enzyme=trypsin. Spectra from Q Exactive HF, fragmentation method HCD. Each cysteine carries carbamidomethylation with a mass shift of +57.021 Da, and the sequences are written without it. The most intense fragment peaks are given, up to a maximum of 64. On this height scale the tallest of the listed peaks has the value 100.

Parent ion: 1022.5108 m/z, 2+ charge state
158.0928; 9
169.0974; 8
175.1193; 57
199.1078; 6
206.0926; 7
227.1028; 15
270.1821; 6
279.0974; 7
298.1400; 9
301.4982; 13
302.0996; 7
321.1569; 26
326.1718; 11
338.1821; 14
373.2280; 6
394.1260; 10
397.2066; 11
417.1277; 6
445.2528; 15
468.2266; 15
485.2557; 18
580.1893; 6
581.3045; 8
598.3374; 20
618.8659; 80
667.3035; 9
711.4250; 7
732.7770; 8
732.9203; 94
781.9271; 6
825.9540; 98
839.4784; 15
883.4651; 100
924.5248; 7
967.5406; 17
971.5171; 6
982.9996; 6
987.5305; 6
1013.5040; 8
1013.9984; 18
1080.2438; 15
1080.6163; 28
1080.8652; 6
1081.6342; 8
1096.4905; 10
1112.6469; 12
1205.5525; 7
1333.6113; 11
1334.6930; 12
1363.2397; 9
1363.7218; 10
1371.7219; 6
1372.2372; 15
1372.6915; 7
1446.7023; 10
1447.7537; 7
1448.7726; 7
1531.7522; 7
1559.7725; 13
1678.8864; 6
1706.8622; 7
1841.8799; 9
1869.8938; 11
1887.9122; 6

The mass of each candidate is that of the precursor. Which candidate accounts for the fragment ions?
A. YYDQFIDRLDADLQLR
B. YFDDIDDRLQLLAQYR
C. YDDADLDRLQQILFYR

Answer C: YDDADLDRLQQILFYR.

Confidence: confident
Annotated peaks:
| m/z | ion |
|---|---|
| 175.1193 | y1 |
| 338.1821 | y2 |
| 485.2557 | y3 |
| 598.3374 | y4 |
| 711.4250 | y5 |
| 839.4784 | y6 |
| 967.5406 | y7 |
| 1080.6163 | y8 |
| 618.8659 | y9++ |
| 732.9203 | y11++ |
| 825.9540 | y13++ |
| 883.4651 | y14++ |
| 279.0974 | b2 |
| 394.1260 | b3 |
| 580.1893 | b5 |
| 1205.5525 | b10 |
| 1333.6113 | b11 |
| 667.3035 | b11++ |
| 1446.7023 | b12 |
| 1559.7725 | b13 |
| 1706.8622 | b14 |
| 1869.8938 | b15 |
| 158.0928 | y1-NH3 |
| 321.1569 | y2-NH3 |
| 468.2266 | y3-NH3 |
| 581.3045 | y4-NH3 |
| 781.9271 | y12-NH3++ |
| 1013.5040 | prec-H2O++ |
| 1013.9984 | prec-NH3++ |
| 302.0996 | int(DDA) |
| 417.1277 | int(DDAD) |